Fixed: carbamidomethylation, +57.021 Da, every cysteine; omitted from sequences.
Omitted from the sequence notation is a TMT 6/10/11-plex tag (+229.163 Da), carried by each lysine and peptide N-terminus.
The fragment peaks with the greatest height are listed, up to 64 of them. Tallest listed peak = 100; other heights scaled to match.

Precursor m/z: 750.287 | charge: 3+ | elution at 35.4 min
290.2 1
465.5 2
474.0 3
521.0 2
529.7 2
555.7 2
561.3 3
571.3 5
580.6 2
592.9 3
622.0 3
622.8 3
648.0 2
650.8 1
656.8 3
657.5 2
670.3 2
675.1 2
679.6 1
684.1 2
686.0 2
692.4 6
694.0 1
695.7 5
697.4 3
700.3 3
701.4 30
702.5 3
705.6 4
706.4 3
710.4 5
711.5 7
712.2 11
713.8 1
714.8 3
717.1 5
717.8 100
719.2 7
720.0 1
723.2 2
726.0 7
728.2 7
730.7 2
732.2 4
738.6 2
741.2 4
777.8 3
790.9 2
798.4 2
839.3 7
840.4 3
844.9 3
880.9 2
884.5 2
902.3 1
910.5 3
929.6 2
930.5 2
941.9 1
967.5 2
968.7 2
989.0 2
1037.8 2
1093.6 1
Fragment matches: 571.3 is y5; 700.3 is y6 +E; 844.9 is y15++; 561.3 is b3 +SED; 839.3 is b5 +YD; 910.5 is b6 +A; 798.4 is y7-NH3; 592.9 is y11-H3PO4++; 656.8 is y13-H3PO4++; 1093.6 is b9-H3PO4; 790.9 is b13-H3PO4++; 717.8 is prec-H3PO4+++; 840.4 is b5 iso1
Interpretation: SEDYDAGGS[Phospho]QDDEGSHDR - very strong, 99%
Molecular formula: C82[13C]4H127N25[15N]O43P; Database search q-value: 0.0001; Neutral mass: 2247.839 Da; Stretches of unproven order: S1-D3, Y4-D5, G7-D12, G14-R18

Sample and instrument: The material is from Mus musculus. The sample: material: striatum; treatment: L-DOPA; extract: phosphopeptide enrichment (Fe-NTA). The digest was prepared with trypsin. Instrument and fragmentation method: Orbitrap Fusion, CID. MS2 resolution: low (0.5 m/z tolerance).